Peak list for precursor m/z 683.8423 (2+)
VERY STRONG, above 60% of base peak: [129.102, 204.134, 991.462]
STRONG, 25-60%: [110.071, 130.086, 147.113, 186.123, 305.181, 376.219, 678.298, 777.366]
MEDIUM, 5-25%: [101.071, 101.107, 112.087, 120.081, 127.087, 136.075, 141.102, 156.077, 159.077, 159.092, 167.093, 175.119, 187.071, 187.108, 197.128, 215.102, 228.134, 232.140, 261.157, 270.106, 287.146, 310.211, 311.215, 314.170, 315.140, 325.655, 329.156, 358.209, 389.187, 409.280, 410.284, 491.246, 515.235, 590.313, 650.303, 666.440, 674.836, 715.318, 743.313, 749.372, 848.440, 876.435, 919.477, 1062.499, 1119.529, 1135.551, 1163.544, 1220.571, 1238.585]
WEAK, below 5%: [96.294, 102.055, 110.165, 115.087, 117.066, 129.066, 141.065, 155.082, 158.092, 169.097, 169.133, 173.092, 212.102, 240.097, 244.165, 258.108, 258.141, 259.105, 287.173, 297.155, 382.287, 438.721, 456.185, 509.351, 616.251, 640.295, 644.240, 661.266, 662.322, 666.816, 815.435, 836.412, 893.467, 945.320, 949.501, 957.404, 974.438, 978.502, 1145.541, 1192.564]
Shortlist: {"[Carbamidomethyl]-RDWYVVDATGK": 0.35, "RD[Carbamidomethyl]WYVVDATGK": 0.30, "anything else": 0.35}
Same sequence; the site is what is uncertain.
Fragment matches (best match): 101.107 Imm-K, 112.087 Imm-R-NH3, 129.102 y1-H2O, 130.086 y1-NH3, 136.075 Imm-Y, 141.065 internal TG-H2O, 147.113 y1, 155.082 internal AT-H2O, 159.077 internal TG, 159.092 Imm-W, 173.092 internal AT, 186.123 y2-H2O, 187.071 internal DA, 187.108 y2-NH3, 204.134 y2, 215.102 internal VD, 287.146 y6-NH3++, 287.173 y3-H2O, 305.181 y3, 314.170 internal VVD, 329.156 b2, 358.209 y4-H2O, 376.219 y4, 389.187 b5++, 438.721 b6++, 491.246 y5, 515.235 b3, 590.313 y6, 650.303 a4, 661.266 b4-NH3, 674.836 precursor-H2O++, 678.298 b4, 749.372 a5, 777.366 b5, 848.440 a6, 876.435 b6, 974.438 b7-NH3, 991.462 b7, 1062.499 b8, 1135.551 a9, 1145.541 b9-H2O, 1163.544 b9, 1220.571 b10

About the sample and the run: Sample source (organism): Escherichia coli. Protein cleavage by trypsin. Data were collected with HCD fragmentation on Q Exactive.